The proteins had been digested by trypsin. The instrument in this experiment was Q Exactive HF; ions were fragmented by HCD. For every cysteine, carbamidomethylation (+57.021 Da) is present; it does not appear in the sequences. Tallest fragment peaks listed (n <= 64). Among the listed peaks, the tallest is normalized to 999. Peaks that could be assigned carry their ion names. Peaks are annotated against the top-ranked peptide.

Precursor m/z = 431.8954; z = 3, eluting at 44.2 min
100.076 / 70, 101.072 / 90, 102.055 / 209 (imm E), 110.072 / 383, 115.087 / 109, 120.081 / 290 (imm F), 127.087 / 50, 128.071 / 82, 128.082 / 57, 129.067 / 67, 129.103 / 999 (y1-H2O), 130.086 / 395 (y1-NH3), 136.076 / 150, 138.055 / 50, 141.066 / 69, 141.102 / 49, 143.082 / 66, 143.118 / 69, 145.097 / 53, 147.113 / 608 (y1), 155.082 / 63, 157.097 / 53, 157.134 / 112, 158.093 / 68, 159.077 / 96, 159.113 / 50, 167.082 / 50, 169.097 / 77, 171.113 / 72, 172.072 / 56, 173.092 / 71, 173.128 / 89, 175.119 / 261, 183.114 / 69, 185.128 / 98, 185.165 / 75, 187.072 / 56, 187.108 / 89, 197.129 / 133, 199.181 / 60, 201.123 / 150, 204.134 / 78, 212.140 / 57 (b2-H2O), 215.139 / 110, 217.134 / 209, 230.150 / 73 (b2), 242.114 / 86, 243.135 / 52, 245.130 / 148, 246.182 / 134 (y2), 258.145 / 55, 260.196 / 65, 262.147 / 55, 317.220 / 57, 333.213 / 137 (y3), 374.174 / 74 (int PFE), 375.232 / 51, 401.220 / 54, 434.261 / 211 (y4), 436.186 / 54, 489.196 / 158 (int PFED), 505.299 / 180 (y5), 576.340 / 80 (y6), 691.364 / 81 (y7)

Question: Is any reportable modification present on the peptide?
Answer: None to report.

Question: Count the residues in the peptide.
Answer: Residues: 12.

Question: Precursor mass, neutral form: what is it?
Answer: Multiplying (m/z − 1.00728) by 3 gives a neutral mass of 1292.664 Da.

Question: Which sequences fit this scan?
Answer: TKPFEDAATSVK (99%)

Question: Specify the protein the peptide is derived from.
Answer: Chitinase-like protein C25A8.4 (cht-3, Q18143, Caenorhabditis elegans), residues 106 to 117.

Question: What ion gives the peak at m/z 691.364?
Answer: m/z 691.364 is assigned as y7, that is, the last 7 residues (DAATSVK), charge 1+.